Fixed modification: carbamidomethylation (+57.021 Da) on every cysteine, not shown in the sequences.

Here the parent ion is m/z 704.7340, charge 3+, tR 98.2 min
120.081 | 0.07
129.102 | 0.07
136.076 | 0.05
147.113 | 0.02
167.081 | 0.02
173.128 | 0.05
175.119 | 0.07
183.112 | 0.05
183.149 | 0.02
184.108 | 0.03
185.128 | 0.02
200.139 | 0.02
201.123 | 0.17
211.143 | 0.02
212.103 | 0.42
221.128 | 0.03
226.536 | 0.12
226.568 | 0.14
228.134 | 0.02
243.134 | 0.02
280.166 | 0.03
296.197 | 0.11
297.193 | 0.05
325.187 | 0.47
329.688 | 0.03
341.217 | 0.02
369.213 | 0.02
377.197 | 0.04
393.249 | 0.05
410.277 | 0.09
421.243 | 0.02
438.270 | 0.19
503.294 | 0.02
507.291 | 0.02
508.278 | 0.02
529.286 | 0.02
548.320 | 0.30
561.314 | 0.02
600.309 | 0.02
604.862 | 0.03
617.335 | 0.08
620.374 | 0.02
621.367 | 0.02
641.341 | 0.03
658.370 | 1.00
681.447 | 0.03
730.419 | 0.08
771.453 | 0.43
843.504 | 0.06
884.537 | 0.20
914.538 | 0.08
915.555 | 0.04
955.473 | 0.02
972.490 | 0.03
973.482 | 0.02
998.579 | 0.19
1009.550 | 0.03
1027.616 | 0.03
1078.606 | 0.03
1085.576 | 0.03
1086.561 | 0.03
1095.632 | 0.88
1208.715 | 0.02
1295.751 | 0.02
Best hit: MKELVENAGILALLNSIQR
Assignment confidence: probable, 90%
Modifications: none
Formula: C92H162N26O28S
Theoretical neutral mass: 2111.1773 Da
Precursor error: +1.4 ppm
Intensity explained: 8%
Bonds covered: 8 of 18
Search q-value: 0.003
Protein: Transcriptional regulator (Ferpe_0391, H9UAI8)
Protein positions: 1-19
Organism: Fervidobacterium pennivorans
Labelled peaks: 175.119 y1; 503.294 y4; 600.309 y5-NH3; 617.335 y5; 730.419 y6; 843.504 y7; 914.538 y8; 972.490 b9; 1027.616 y9; 1085.576 b10
Further peaks fit a co-eluting peptide: ISIPNILPAIAMR (2+, m/z 704.92): 201.123 b2; 377.197 y3; 561.314 y5; 658.370 y6; 771.453 y7; 884.537 y8; 998.579 y9; 1095.632 y10; 1208.715 y11; 1295.751 y12

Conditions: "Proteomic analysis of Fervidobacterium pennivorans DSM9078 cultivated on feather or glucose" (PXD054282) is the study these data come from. The sample comes from Fervidobacterium pennivorans DSM 9078. Digestion was done with trypsin. Instrument for these spectra: Orbitrap Exploris 480.